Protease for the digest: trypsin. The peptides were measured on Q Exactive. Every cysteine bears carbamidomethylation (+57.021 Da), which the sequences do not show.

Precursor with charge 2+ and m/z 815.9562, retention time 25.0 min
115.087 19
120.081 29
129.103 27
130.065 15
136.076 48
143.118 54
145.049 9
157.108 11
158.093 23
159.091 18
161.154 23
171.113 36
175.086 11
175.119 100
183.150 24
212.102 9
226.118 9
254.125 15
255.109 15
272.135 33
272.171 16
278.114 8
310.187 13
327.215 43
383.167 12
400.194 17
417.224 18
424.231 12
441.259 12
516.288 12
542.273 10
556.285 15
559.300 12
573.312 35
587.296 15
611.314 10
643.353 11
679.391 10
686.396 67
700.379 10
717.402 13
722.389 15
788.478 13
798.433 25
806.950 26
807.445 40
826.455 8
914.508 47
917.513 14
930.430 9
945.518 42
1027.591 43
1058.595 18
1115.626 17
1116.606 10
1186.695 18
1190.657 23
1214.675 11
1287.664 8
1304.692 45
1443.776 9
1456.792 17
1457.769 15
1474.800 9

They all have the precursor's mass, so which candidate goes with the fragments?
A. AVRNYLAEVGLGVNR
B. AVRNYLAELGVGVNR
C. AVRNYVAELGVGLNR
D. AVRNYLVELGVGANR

D = AVRNYLVELGVGANR. Count the b and y ions that match: 10 for A, 10 for B, 8 for C and 17 for D.

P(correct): 99%
Ions assigned:
y1 +R	175.119
y4 +GAN	417.224
y5 +V	516.288
y6 +G	573.312
y7 +L	686.396
y9 +VE	914.508
y10 +L	1027.591
y11 +Y	1190.657
y12 +N	1304.692
b2 +AV	171.113
b3 +R	327.215
b4 +N	441.259
b6 +YL	717.402
b8 +VE	945.518
b9 +L	1058.595
b10 +G	1115.626
b14	1456.792
y1-H2O	157.108
y1-NH3	158.093
y2-NH3	272.135
y4-NH3	400.194
y6-NH3	556.285
y12-NH3	1287.664
y13-NH3	1443.776
y13-NH3++	722.389
b3-NH3	310.187
b4-NH3	424.231
b5-NH3	587.296
b6-NH3	700.379
a2	143.118
p-H2O++	806.950
p-NH3++	807.445
NY internal	278.114
imm. Y	136.076